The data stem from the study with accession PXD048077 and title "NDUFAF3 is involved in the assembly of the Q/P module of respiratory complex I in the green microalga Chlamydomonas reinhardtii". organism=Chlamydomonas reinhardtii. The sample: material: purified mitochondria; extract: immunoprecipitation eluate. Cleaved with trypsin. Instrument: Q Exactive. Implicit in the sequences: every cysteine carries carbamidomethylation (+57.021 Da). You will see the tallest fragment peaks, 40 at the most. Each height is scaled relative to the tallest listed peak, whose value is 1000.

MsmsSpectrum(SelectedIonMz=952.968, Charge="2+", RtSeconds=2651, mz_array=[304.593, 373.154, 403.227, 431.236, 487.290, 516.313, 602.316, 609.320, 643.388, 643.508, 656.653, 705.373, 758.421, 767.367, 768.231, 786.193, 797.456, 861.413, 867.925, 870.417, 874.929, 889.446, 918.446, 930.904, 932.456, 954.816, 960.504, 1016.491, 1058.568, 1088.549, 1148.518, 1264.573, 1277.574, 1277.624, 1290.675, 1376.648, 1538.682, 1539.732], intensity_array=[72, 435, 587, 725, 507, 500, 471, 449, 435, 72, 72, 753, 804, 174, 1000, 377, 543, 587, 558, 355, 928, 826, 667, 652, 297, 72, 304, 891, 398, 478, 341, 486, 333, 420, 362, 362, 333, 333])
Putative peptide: GVPLYLDMQATTPMDPR
Reliability: 90%
Alternatives: none close
Theoretical neutral mass: 1903.9172 Da
Explained intensity: 30%
Cleavages seen: 7 of 16
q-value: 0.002
From protein: cysteine desulfurase (CHLRE_02g146250v5, A0A2K3E3W0)
Protein's organism: Chlamydomonas reinhardtii
Residues whose order the peaks leave open: G1-V2, P3-L4, Y5-L6, Q9-A10, P13-R17
What each peak is: y9 = 1016.491, y13 = 1538.682, y15 2+ = 874.929, b6 = 643.388, b7 = 758.421, b8 = 889.446, b10 = 1088.549, b12 = 1290.675, y8-H2O = 870.417